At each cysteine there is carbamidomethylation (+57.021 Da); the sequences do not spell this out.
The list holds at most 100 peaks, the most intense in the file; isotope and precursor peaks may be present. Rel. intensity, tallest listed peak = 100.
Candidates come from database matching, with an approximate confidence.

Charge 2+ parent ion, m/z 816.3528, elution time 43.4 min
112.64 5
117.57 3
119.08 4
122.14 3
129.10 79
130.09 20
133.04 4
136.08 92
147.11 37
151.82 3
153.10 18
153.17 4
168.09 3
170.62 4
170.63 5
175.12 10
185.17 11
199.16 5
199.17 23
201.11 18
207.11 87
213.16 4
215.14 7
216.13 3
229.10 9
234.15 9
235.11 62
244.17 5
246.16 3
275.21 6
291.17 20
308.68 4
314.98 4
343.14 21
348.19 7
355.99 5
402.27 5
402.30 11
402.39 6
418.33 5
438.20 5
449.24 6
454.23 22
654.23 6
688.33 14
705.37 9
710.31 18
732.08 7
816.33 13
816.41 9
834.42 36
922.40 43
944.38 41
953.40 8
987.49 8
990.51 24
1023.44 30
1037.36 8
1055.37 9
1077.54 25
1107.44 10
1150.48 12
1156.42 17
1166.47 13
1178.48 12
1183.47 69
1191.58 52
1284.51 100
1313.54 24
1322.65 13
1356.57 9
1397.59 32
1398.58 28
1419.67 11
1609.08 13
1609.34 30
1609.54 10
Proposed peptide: AYLTCTPDYAYGSK + a sodium ion in place of a proton (+21.982 Da) (site open)
ID confidence: 0.90
Protein match: peptidylprolyl isomerase (Q8MTB4); Position in protein: 73-86; Organism: Schistosoma mansoni; Measured neutral mass: 1630.691 Da
Assigned peaks:
* 1284.51 = y11
* 136.08 = immonium Y
* 207.11 = a2
* 129.10 = y1-H2O
* 1183.47 = y10
* 235.11 = b2
* 922.40 = y8
* 944.38 = b8
* 147.11 = y1
* 1397.59 = y12
* 1023.44 = y9
* 1398.58 = b12
* 454.23 = y4
* 291.17 = y3
* 130.09 = y1-NH3
* 710.31 = b6
* 688.33 = y6
* 1178.48 = b10
* 1107.44 = b9
* 234.15 = y2
* 348.19 = b3
* 215.14 = int LT
* 449.24 = b4
* 133.04 = immonium C(cam)
* 216.13 = y2-H2O

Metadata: This one is from Schistosoma mansoni. Experimental condition: material: esophageal fragment; time: adult, 45 days after mouse infection. enzyme=trypsin.